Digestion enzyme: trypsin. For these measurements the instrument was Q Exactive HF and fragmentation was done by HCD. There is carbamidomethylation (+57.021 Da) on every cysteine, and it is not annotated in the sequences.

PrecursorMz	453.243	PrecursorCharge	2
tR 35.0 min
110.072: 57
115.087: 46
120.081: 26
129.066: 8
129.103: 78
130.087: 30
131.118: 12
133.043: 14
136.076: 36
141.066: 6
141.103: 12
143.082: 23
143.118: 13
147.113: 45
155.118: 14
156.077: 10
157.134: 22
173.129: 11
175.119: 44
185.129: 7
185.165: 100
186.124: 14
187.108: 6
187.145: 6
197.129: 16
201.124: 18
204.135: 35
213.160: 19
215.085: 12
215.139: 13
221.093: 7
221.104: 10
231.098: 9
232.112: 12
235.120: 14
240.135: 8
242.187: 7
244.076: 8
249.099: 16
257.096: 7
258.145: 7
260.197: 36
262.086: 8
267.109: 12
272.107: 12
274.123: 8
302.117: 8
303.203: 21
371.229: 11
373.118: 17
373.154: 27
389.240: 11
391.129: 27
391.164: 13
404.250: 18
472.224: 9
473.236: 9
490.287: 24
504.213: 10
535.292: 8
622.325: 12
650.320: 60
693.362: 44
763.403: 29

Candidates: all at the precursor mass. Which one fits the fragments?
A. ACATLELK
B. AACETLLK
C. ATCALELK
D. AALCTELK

D fits best. Matched b and y fragment ions: 3 for A, 4 for B, 3 for C and 7 for D.

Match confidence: 0.99
Peak labels:
y1 147.113
y2 260.197
y3 389.240
y4 490.287
y5 650.320
y6 763.403
b2 143.082
y1-H2O 129.103
y1-NH3 130.087
y2-H2O 242.187
y3-H2O 371.229
a2 115.087
int CTE-H2O 373.118
int CTE 391.129
int LCTE 504.213
imm. C(cam) 133.043